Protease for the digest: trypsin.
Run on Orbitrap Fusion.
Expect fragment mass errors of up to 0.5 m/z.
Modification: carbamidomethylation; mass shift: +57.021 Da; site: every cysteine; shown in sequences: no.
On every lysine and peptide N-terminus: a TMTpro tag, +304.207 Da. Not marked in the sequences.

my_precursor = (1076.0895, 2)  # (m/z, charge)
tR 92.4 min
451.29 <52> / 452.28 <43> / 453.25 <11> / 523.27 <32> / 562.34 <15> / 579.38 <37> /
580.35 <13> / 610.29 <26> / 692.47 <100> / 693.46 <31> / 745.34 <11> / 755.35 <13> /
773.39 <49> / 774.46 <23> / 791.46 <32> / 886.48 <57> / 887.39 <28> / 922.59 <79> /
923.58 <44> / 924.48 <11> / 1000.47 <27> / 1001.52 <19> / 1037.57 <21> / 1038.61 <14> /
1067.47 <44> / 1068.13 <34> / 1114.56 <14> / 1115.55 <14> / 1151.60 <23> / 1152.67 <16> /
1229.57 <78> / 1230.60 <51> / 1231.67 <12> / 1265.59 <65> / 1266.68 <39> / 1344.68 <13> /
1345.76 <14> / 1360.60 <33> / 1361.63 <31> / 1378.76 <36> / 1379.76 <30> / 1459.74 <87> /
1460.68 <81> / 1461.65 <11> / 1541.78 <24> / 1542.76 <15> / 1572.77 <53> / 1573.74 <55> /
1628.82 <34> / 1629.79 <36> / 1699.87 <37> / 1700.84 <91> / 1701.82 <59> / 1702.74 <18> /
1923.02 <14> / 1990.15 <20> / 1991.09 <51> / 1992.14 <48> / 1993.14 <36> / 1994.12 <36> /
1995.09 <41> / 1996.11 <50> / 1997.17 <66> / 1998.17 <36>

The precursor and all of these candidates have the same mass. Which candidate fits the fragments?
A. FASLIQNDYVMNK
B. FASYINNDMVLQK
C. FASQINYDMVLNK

The answer is B. Compare the matched b and y ions: 8 for A, 24 for B and 8 for C.

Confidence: near certain
Assigned peaks: 451.29: y1, 523.27: b2, 562.34: y2-NH3, 579.38: y2, 580.35: y2 13C, 610.29: b3, 692.47: y3, 693.46: y3 13C, 745.34: a4, 755.35: b4-H2O, 773.39: b4, 791.46: y4, 886.48: b5, 887.39: b5 13C, 922.59: y5, 923.58: y5 13C, 1000.47: b6, 1001.52: b6 13C, 1037.57: y6, 1038.61: y6 13C, 1114.56: b7, 1151.60: y7, 1152.67: y7 13C, 1229.57: b8, 1230.60: b8 13C, 1265.59: y8, 1266.68: y8 13C, 1360.60: b9, 1361.63: b9 13C, 1378.76: y9, 1379.76: y9 13C, 1459.74: b10, 1460.68: b10 13C, 1541.78: y10, 1542.76: y10 13C, 1572.77: b11, 1573.74: b11 13C, 1628.82: y11, 1629.79: y11 13C, 1699.87: y12, 1700.84: b12, 1701.82: b12 13C